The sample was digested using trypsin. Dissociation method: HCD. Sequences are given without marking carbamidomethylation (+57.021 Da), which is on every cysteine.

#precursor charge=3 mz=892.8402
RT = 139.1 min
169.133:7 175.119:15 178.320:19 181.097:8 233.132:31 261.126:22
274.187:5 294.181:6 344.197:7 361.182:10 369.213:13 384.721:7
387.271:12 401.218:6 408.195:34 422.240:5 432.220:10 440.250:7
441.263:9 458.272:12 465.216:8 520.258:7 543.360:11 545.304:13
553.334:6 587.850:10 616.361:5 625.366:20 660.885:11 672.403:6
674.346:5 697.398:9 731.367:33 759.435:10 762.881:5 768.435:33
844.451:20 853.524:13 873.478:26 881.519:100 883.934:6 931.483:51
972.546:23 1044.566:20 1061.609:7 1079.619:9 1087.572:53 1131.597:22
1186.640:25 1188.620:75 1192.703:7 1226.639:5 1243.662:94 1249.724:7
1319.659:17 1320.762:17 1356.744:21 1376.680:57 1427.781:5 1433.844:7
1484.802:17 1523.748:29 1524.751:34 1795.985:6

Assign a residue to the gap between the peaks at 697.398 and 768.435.
It works out to 71.037, which fits alanine (A) (residue mass 71.037).

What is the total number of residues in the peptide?
A total of 27 residues.

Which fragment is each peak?
y(1) +R 175.119
y(2) +V 274.187
y(3) +L 387.271
y(5) +GV 543.360
y(6) +E 672.403
y(7) +S 759.435
y(8) +N 873.478
y(9) +V 972.546
y(10) +D 1087.572
y(11) +V 1186.640
y(12) +G 1243.662
y(13) +L 1356.744
y(14) +A 1427.781
y(15) +G 1484.802
y(18) +PTL 1795.985
b(4) 458.272
b(7) +PAA 697.398
b(8) +A 768.435
b(8)++ 384.721
b(9) +L 881.519
b(9)++ 441.263
b(11) +PT 1079.619
b(12) +L 1192.703
b(13) +G 1249.724
b(13)++ 625.366
b(14) +A 1320.762
b(14)++ 660.885
b(15) +L 1433.844
y(12)-NH3 1226.639
b(12)-H2O++ 587.850
b(13)-H2O++ 616.361
a(9) 853.524
int. PTLG 369.213
int. PTLGA 440.250
int. PTLGAL 553.334

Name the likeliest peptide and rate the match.
- RSTIPAAALPTLGALGVDVNSEGVLVR: 0.99
Probably mixed in: M(ox)LFGMGSLSLGELAGER [z=2] - b(2) 261.126, y(3) 361.182, b(3) 408.195, y(4) 432.220, b(4) 465.216, y(5) 545.304, y(6) 674.346, y(7) 731.367, y(8) 844.451, y(9) 931.483, y(10) 1044.566, y(11) 1131.597, y(12) 1188.620, y(13) 1319.659, y(14) 1376.680, y(15) 1523.748